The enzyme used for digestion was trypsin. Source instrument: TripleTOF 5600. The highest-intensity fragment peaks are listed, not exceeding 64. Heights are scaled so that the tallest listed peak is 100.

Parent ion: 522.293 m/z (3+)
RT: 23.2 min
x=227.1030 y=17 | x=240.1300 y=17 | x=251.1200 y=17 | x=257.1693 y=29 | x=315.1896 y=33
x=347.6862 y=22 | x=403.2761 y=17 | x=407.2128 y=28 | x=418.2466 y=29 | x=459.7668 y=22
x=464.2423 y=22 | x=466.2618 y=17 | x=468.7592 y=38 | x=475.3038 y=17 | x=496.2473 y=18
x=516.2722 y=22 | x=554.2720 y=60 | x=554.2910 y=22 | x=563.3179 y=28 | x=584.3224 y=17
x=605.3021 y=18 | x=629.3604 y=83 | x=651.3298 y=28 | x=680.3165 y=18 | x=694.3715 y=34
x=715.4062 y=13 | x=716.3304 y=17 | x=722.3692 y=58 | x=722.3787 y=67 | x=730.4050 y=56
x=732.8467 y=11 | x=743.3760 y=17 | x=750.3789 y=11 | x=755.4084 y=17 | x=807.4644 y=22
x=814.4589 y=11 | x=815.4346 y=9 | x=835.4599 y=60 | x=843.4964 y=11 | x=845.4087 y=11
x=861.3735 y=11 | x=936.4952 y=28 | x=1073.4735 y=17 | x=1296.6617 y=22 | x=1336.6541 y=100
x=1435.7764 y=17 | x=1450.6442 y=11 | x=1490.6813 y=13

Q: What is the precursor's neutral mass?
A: 1563.857 Da, calculated as (m/z − 1.00728) × 3.

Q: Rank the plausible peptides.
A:
1. [Acetyl]-AHRFPALTPEQKK, probability 99%

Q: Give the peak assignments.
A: 315.1896 (y5++), 407.2128 (b3), 468.7592 (b8++), 554.2910 (b4), 629.3604 (y5), 651.3298 (b5), 722.3692 (b6), 730.4050 (y6), 807.4644 (a7), 835.4599 (b7), 843.4964 (y7), 936.4952 (b8)